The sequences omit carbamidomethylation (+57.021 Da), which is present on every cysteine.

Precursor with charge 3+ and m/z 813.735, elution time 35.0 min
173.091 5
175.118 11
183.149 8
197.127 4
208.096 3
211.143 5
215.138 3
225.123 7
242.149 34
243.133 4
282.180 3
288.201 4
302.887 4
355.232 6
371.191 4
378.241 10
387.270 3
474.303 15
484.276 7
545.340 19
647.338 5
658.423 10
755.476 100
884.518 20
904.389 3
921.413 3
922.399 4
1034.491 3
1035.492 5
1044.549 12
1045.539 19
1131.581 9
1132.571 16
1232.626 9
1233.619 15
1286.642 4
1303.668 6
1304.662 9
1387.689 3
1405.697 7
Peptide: LQLEYCN[Deamidated]LTATSCEPLASVLR
Posterior probability: 35%
Not ruled out: LQLEYCNLTATSCEPLASVLR via the M+1 peak, probability 20%
Measured neutral mass: 2438.183 Da
Labelled peaks, taking the likeliest candidate:
y1: 175.118
y2: 288.201
y3: 387.270
y4: 474.303
y5: 545.340
y6: 658.423
y7: 755.476
y7 2+: 378.241
y8: 884.518
y9: 1044.549
y10: 1131.581
y11: 1232.626
y12: 1303.668
b2: 242.149
b3: 355.232
b4: 484.276
b5: 647.338
b7: 922.399
y12-NH3: 1286.642
y13-NH3: 1387.689
b2-NH3: 225.123
b7-H2O: 904.389
internal TA: 173.091
internal PL-CO: 183.149
internal LT-H2O: 197.127
internal PL: 211.143
internal LT: 215.138
internal LE: 243.133
internal PLA: 282.180
internal QLE: 371.191
y12 isotope: 1304.662

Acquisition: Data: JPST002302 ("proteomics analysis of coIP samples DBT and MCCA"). The analysed material came from Mus musculus. Sample details: genotype: wild type; treatment: anti-MCCA antibody pull-down. Protein cleavage by trypsin. Tandem mass spectra were obtained on Q Exactive by means of HCD fragmentation.